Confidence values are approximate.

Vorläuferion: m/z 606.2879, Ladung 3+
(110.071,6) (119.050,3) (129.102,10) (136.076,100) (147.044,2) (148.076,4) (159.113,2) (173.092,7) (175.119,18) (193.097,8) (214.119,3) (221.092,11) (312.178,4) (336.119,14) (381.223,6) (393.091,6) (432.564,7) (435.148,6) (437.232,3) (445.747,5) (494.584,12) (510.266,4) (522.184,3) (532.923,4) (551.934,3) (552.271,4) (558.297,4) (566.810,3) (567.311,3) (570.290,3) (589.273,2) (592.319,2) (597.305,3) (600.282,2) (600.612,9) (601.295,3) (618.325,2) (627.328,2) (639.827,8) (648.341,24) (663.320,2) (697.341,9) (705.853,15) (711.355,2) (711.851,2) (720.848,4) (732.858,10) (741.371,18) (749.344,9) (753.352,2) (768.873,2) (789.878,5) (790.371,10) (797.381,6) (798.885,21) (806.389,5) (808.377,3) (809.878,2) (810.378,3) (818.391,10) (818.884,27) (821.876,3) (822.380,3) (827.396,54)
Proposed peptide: YGDADYLEERHRHR
Conf.: confident, 99%
PTMs: none; Formula: C77H113N27O25; Monoisotopic mass: 1815.8401 Da; Mass error: +1.0 ppm; Intensity explained: 80%; Backbone bonds with an ion: 11 of 13; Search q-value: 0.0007; Stretches of unproven order: R10-R12
Peak annotations: y1 (175.119), y2 (312.178), y5²⁺ (381.223), y6²⁺ (445.747), y7²⁺ (510.266), y8²⁺ (566.810), y9²⁺ (648.341), y10²⁺ (705.853), y11²⁺ (741.371), y11³⁺ (494.584), y12²⁺ (798.885), y12³⁺ (532.923), y13²⁺ (827.396), y13³⁺ (551.934), b2 (221.092), b3 (336.119), b5 (522.184), b13²⁺ (821.876), y6-NH3²⁺ (437.232), y8-NH3²⁺ (558.297), y9-NH3²⁺ (639.827), y10-NH3²⁺ (697.341), y11-NH3²⁺ (732.858), y12-H2O²⁺ (789.878), y12-NH3²⁺ (790.371), y13-H2O²⁺ (818.391), y13-NH3²⁺ (818.884), a2 (193.097), prec-H2O³⁺ (600.282), prec-NH3³⁺ (600.612), imm H (110.071), imm Y (136.076), y13³⁺ isotope (552.271), y8²⁺ isotope (567.311), b13²⁺ isotope (822.380)

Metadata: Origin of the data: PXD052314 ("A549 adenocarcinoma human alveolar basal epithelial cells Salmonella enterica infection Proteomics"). The study's record names Escherichia coli and Homo sapiens. Experimental condition: strain: A549; material: cells. Enzyme: none (no digestion step). Precursors were fragmented using HCD; instrument: Orbitrap Exploris 480.